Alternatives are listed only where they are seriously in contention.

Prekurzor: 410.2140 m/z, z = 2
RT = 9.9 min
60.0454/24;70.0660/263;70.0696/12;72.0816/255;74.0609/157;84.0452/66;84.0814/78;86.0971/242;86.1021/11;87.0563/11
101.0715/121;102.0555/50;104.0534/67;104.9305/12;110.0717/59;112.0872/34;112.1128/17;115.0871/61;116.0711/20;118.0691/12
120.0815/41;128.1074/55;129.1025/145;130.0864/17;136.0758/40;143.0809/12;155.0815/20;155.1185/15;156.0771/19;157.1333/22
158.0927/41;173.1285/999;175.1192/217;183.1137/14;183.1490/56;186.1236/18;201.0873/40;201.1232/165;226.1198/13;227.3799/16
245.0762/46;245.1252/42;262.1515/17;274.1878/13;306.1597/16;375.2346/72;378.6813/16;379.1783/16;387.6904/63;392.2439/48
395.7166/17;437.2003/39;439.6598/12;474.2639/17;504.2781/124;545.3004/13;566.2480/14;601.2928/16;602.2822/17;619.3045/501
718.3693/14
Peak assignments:
60.0454	imm(S)
72.0816	imm(V)
74.0609	a(1)
84.0452	imm(E-H2O)
86.0971	imm(L/I)
102.0555	imm(E)
112.0872	imm(R-NH3)
158.0927	y(1)-NH3
173.1285	a(2)
175.1192	y(1)
183.1137	b(2)-H2O
201.1232	b(2)
245.0762	DE internal
245.1252	y(2)-NH3
262.1515	y(2)
375.2346	y(3)
504.2781	y(4)
601.2928	y(5)-H2O
602.2822	y(5)-NH3
619.3045	y(5)
718.3693	y(6)
Hits:
1. TVDELSR | very strong, 99%
Precursor mass error: +0.1 ppm
Share of listed intensity explained: 67%
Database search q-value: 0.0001
Protein match: 1,4-dihydroxy-2-naphthoyl-CoA synthase (menB, Q1D7L6)
Protein positions: 50-56
Species: Myxococcus xanthus
Precursor neutral mass: 818.413 Da
Order not shown by the fragments: none

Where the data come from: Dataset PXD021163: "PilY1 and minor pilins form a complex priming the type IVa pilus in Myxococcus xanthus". Species sampled: Myxococcus xanthus DK 1622. The sample: strain: DK1622 derivative. Proteins were proteolysed with trypsin. Run on Q Exactive.